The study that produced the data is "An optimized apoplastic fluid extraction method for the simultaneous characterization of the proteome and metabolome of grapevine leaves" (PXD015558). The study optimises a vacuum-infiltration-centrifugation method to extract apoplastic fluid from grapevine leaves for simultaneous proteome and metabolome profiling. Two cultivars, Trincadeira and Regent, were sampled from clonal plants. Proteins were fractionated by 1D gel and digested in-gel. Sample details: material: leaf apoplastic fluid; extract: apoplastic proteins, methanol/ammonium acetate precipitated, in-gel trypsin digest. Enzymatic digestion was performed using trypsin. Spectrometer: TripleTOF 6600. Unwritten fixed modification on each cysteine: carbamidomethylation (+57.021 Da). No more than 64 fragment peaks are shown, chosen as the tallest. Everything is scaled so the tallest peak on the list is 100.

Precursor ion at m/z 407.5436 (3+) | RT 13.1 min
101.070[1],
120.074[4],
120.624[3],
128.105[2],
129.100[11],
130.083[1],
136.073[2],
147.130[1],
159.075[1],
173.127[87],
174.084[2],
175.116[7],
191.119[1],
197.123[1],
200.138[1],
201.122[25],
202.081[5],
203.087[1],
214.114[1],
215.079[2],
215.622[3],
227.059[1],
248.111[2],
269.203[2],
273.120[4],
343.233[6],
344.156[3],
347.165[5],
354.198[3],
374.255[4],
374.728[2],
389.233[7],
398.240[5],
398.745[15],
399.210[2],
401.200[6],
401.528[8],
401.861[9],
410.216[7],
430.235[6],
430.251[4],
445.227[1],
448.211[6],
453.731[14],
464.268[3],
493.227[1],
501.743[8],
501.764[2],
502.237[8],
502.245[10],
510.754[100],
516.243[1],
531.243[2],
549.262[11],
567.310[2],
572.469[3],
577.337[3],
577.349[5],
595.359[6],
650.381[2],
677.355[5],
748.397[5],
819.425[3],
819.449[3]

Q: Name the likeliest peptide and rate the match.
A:
1. SLNSAAKTTGDR, probability 90%

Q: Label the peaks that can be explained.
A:
  510.754 y10++
  173.127 a2+
  201.122 b2+
  453.731 y9++
  549.262 y5+
  502.245 y10-NH3++
  401.861 precursor-NH3+++
  502.237 y10-H2O++ isotope
  501.743 y10-H2O++
  175.116 y1+
  410.216 y8++
  448.211 y4+
  677.355 y6+
  202.081 internal NS
  347.165 y3+
  748.397 y7+
  273.120 y2-NH3+
  344.156 internal NSAA
  819.425 y8+
  174.084 y3++
  531.243 y5-H2O+
  200.138 internal AK
  203.087 internal NS isotope
  445.227 y9-NH3++
  159.075 internal SA